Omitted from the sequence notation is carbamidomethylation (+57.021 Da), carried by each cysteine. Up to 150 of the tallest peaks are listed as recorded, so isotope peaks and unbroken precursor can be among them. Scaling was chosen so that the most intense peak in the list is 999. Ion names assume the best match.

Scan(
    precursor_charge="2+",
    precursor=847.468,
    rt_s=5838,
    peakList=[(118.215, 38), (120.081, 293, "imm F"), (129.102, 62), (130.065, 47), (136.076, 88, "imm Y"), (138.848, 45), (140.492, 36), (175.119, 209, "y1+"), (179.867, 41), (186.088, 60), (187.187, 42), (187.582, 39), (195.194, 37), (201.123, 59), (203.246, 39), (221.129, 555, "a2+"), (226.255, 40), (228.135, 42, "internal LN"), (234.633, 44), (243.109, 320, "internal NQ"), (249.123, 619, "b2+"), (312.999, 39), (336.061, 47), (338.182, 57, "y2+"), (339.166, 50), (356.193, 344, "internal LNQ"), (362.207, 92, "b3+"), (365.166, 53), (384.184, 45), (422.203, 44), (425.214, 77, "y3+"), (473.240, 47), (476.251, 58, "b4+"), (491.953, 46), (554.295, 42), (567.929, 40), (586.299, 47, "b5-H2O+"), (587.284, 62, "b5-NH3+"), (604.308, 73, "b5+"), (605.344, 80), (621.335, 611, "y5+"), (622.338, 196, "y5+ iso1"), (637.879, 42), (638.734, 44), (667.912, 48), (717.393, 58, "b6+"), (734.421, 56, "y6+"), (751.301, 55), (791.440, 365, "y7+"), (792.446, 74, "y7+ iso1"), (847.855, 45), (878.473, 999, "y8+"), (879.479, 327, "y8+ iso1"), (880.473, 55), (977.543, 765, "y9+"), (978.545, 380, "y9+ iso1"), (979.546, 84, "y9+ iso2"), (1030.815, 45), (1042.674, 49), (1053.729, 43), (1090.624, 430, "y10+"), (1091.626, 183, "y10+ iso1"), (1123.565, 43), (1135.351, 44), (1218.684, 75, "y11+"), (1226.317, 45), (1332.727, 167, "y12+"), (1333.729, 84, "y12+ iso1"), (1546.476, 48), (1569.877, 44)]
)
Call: TFLNQLVSGLPVSYR
Confidence: very strong
Calculated mass: 1692.9199 Da
Bond coverage: 12 of 14
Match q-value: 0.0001
Order taken from the database: T1-F2, P11-V12

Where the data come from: The peptides come from proteins digested with trypsin. What were the spectra measured on? Q Exactive.